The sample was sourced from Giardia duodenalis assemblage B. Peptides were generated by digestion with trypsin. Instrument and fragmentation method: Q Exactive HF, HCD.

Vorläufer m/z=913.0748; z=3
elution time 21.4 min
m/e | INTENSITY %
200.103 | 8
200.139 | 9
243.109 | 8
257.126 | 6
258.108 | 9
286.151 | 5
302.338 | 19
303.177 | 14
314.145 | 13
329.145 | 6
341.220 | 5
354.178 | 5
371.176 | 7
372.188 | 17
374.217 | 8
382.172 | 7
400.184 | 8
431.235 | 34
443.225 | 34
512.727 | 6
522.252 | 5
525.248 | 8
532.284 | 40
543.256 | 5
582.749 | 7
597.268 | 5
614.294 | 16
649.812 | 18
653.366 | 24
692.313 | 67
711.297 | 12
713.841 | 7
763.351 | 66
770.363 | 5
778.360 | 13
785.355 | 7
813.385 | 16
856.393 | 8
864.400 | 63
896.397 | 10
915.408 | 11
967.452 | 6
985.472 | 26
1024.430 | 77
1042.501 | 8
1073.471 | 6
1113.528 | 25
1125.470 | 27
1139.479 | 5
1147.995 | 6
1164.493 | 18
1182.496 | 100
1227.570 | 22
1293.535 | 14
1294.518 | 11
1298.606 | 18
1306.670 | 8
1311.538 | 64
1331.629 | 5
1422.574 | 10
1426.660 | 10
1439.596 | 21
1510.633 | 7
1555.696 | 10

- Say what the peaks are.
  y2 at 303.177, y3 at 374.217, y4 at 431.235, y5 at 532.284, y6 at 692.313, y7 at 763.351, y8 at 864.400, y9 at 1024.430, y9 2+ at 512.727, y10 at 1125.470, y11 at 1182.496, y12 at 1311.538, y13 at 1439.596, y14 at 1510.633, y22 2+ at 1147.995, b2 at 200.139, b4 at 372.188, b5 at 443.225, b7 at 653.366, b8 at 813.385, b10 at 985.472, b11 at 1042.501, b12 at 1113.528, b13 at 1227.570, b13 2+ at 614.294, b14 at 1298.606, b14 2+ at 649.812, b15 at 1426.660, b15 2+ at 713.841, b16 at 1555.696, b16 2+ at 778.360, y2-NH3 at 286.151, y11-H2O at 1164.493, y11-H2O 2+ at 582.749, y12-H2O at 1293.535, y12-NH3 at 1294.518, y13-NH3 at 1422.574, y13-H2O 2+ at 711.297, y22-NH3 2+ at 1139.479, b4-H2O at 354.178, b10-H2O at 967.452, int(AQ) at 200.103, int(GAN) at 243.109, int(ANA) at 257.126, int(QE) at 258.108, int(NAQ) at 314.145, int(AQE) at 329.145, int(PLC[Carbamidomethyl]) at 371.176, int(PLC[Carbamidomethyl]TA) at 543.256

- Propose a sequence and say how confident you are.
  1. AKGDAPLC[Carbamidomethyl]TAGANAQEGTC[Carbamidomethyl]TAC[Carbamidomethyl]TGAQR [0.99]

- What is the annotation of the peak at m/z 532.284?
  The signal at m/z 532.284 corresponds to y5, namely the last 5 residues (TGAQR), charge 1+.

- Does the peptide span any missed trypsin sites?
  It contains 1, located after K2.

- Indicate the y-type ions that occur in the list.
  y2, y3, y4, y5, y6, y7, y8, y9, y10, y11, y12, y13, y14 and y22.

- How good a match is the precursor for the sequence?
  The m/z should be 913.0744 in theory, so the error is +0.4 ppm.